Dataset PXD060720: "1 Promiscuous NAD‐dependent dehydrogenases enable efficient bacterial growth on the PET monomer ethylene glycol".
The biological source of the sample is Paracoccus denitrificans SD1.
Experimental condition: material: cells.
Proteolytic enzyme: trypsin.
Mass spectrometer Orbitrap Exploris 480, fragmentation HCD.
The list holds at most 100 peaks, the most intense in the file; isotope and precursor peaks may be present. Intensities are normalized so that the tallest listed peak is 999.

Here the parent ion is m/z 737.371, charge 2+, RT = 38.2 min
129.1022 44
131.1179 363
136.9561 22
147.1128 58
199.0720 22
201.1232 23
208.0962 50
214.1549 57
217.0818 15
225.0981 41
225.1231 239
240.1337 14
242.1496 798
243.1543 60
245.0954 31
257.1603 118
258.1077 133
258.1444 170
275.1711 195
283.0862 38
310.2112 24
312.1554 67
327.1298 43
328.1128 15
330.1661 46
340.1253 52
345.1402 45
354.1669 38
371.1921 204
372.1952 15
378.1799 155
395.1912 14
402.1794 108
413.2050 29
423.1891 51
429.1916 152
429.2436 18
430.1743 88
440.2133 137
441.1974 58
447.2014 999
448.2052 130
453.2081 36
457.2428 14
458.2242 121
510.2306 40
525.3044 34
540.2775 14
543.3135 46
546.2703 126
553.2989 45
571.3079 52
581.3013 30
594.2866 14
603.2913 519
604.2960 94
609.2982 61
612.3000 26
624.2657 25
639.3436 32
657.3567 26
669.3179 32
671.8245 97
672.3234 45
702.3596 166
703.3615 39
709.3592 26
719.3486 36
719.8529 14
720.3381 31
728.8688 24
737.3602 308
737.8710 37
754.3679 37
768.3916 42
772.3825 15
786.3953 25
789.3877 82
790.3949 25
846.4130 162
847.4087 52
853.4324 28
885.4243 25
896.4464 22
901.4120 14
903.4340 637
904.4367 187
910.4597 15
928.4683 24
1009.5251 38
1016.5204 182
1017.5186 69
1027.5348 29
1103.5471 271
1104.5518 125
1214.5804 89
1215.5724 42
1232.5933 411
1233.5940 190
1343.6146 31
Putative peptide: no reliable match
Neutral mass: 1472.727 Da